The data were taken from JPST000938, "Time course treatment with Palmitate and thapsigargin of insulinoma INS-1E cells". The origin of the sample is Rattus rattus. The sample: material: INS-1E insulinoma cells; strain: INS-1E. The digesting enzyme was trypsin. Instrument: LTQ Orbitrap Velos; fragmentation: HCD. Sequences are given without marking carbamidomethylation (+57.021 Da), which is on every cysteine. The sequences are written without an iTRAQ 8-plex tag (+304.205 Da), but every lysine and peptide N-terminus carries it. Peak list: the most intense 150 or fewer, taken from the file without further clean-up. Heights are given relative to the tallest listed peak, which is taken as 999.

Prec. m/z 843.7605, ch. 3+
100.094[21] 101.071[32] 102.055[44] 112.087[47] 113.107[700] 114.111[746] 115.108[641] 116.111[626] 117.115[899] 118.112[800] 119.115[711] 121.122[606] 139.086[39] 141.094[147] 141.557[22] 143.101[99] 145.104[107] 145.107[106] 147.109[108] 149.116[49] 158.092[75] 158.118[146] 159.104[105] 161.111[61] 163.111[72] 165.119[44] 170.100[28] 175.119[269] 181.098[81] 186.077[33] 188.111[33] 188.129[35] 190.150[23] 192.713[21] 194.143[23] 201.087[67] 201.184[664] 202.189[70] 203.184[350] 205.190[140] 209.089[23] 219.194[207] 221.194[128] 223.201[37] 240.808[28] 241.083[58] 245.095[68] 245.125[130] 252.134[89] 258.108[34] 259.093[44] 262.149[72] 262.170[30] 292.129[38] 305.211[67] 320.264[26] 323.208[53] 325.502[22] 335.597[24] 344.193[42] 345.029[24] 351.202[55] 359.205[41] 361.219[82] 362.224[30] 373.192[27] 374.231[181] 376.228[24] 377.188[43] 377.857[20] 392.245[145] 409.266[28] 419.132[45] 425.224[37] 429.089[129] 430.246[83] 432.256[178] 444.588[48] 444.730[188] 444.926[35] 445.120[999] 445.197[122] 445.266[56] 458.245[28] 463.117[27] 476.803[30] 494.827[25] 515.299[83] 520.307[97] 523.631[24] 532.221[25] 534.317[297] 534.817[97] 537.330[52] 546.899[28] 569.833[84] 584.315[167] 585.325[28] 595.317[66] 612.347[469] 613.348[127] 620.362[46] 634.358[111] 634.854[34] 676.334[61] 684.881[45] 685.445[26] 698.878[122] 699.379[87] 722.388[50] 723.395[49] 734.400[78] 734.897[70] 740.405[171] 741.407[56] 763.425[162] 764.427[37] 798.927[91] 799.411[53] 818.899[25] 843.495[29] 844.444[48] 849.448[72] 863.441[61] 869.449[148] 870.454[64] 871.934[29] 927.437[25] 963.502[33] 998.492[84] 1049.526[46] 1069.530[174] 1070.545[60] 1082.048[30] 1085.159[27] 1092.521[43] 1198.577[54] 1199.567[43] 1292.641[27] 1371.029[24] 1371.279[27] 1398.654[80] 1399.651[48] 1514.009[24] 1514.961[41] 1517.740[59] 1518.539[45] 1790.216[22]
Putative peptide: SQKDAEEAEEQPM(ox)AVSR
Probability correct: 99%
Error: -1.6 ppm
Explained intensity: 57%
Bonds covered: 15 of 16
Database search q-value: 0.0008
Protein match: Condensin-2 complex subunit H2 (Ncaph2, Q4V8I2)
Measured neutral mass: 2528.260 Da
Order not shown by the fragments: P12-M13
Assignments: Q immonium (101.071), E immonium (102.055), R-NH3 immonium (112.087), reporter (113.107), reporter (114.111), reporter (115.108), reporter (116.111), reporter (117.115), reporter (118.112), reporter (119.115), reporter (121.122), y1-NH3 (158.092), y1 (175.119), y2-NH3 (245.125), y2 (262.149), tag ion (305.211), y3-NH3 (344.193), y3 (361.219), y3 iso1 (362.224), b1 (392.245), y4 (432.256), b3²⁺ (476.803), y5-CH4SO (515.299), b2 (520.307), b4²⁺ (534.317), b4²⁺ iso1 (534.817), b5²⁺ (569.833), y6-CH4SO (612.347), y6-CH4SO iso1 (613.348), b6²⁺ (634.358), b6²⁺ iso1 (634.854), y6 (676.334), b7²⁺ (698.878), b7²⁺ iso1 (699.379), b8²⁺ (734.400), b8²⁺ iso1 (734.897), y7-CH4SO (740.405), y7-CH4SO iso1 (741.407), b9²⁺ (798.927), b10²⁺ (863.441), y8-CH4SO (869.449), y8-CH4SO iso1 (870.454), y9-CH4SO (998.492), b13²⁺ (1049.526), y16²⁺ (1069.530), y11-CH4SO (1198.577), y11-CH4SO iso1 (1199.567), y13-CH4SO (1398.654), y13-CH4SO iso1 (1399.651)